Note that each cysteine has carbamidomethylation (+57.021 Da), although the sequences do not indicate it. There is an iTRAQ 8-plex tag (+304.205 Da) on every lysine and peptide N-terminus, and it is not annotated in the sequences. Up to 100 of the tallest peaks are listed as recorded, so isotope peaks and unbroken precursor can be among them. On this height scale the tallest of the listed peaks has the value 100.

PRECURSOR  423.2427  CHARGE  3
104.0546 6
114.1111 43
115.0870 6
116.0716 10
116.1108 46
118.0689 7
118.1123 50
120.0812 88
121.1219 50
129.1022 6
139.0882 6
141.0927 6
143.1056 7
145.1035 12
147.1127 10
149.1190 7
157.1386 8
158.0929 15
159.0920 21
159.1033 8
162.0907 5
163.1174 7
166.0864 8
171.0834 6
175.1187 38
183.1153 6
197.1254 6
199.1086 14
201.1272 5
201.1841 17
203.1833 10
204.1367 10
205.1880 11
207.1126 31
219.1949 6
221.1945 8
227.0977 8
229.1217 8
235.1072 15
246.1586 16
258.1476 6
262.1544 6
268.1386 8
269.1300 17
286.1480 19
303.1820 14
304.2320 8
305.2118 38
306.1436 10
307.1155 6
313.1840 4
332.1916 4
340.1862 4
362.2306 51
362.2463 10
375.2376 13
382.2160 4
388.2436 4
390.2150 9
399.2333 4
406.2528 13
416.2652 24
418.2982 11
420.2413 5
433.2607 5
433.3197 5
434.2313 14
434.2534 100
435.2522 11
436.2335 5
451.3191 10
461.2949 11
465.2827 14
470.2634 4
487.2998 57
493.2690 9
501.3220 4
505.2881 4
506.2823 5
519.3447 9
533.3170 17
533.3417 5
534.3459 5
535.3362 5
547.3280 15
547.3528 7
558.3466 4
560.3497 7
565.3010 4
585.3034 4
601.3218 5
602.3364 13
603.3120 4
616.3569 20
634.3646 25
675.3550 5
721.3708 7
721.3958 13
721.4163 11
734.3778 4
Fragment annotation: 434.2534 b1, 487.2998 y4, 118.1123 tag reporter, 121.1219 tag reporter, 116.1108 tag reporter, 114.1111 tag reporter, 175.1187 y1, 305.2118 cleaved tag, 634.3646 b3, 416.2652 y3, 616.3569 b3-H2O, 286.1480 y2-NH3, 547.3280 b2, 158.0929 y1-NH3, 303.1820 y2, 406.2528 a1, 721.3958 y6, 306.1436 internal SFA, 519.3447 a2, 399.2333 y3-NH3, 470.2634 y4-NH3, 313.1840 internal AIQ
Peptide call: EISFAIQR (99%)
Chemical formula: C50[13C]7H94N15[15N]O16
Calculated mass: 1266.7239 Da
Precursor mass error: -13.9 ppm
Backbone bonds with an ion: 7 of 7
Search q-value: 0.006
Species: Felis catus
Neutral mass: 1266.706 Da

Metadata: Derived from Felis catus. Digestion of the proteins employed trypsin. For these measurements the instrument was TripleTOF 5600.